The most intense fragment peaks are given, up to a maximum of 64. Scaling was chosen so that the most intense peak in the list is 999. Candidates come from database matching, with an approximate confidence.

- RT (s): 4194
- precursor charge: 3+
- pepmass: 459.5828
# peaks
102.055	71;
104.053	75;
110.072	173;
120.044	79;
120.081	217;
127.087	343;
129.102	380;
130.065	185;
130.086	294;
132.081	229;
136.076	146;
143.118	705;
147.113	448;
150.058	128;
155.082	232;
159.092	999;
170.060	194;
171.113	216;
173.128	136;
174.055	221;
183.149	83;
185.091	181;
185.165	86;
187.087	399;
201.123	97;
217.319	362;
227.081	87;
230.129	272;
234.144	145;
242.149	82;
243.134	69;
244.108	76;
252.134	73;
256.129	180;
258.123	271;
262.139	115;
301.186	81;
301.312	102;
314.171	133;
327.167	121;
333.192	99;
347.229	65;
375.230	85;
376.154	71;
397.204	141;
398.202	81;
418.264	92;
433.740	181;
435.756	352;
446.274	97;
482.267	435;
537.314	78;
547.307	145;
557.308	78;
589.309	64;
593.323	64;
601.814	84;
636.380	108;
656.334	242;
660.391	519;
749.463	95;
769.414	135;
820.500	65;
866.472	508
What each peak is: immonium H = 110.072, y1-H2O = 129.102, y1-NH3 = 130.086, a2 = 143.118, y1 = 147.113, immonium W = 159.092, b2 = 171.113, int(GPP) = 252.134, y2 = 262.139, y8 2+ = 433.740, y9 2+ = 482.267, int(PPIGSH) = 589.309, y6 = 656.334, y7 = 769.414, y8 = 866.472
Proposed peptide: GLWGPPIGSHLDK (near certain)
Mods: none; Mass error: +1.3 ppm; Share of listed intensity explained: 40%; Backbone bonds with an ion: 7 of 12; From protein: WD repeat and FYVE domain-containing protein 3 (Wdfy3, Q6VNB8); Location: 2355-2367; Protein's organism: Mus musculus; Precursor neutral mass: 1375.727 Da

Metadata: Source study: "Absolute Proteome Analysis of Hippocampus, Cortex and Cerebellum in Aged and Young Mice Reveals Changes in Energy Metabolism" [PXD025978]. Material from Mus musculus was analysed. Experimental condition: strain: C57BL/10J; extract: SDS lysate, MED FASP LysC and trypsin digest. The digestion used trypsin. How were the spectra acquired? On Q Exactive HF, using HCD.